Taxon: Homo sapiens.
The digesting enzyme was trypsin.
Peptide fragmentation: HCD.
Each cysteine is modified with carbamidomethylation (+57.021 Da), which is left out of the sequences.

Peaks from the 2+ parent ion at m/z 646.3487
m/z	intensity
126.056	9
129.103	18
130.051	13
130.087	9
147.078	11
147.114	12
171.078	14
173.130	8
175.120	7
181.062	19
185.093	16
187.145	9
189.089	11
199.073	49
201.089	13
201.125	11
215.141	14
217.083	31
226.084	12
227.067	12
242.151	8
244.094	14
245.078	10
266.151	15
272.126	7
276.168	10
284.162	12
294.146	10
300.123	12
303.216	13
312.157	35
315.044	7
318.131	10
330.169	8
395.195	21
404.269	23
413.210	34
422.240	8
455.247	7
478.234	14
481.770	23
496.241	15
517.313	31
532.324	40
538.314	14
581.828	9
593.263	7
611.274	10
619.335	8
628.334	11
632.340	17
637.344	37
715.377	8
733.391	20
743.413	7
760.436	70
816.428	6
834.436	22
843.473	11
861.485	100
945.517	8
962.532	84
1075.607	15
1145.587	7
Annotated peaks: 147.114 [y1] | 303.216 [y2] | 532.324 [y4] | 760.436 [y6] | 861.485 [y7] | 962.532 [y8] | 481.770 [y8 2+] | 1075.607 [y9] | 538.314 [y9 2+] | 581.828 [y10 2+] | 217.083 [b2] | 330.169 [b3] | 1145.587 [b10] | 129.103 [y1-H2O] | 130.087 [y1-NH3] | 743.413 [y6-NH3] | 843.473 [y7-H2O] | 422.240 [y7-H2O 2+] | 199.073 [b2-H2O] | 312.157 [b3-H2O] | 413.210 [b4-H2O] | 189.089 [a2] | 637.344 [prec-H2O 2+] | 173.130 [SL-CO internal] | 187.145 [LT-CO internal] | 201.125 [SL internal] | 215.141 [LT internal] | 242.151 [LQ internal] | 300.123 [TTD-H2O internal] | 318.131 [TTD internal]
Peptide call: ESLTTDLQTRK - firm, 99%
Elemental formula: C53H94N16O21
Calculated monoisotopic mass: 1290.6779 Da
Precursor error: +3.8 ppm
Intensity explained: 62%
Protein match: Polycomb protein SUZ12 (SUZ12, Q15022)
Residues: 404-414
Protein's organism: Homo sapiens
Precursor neutral mass: 1290.683 Da
Stretches of unproven order: D6-L7, Q8-T9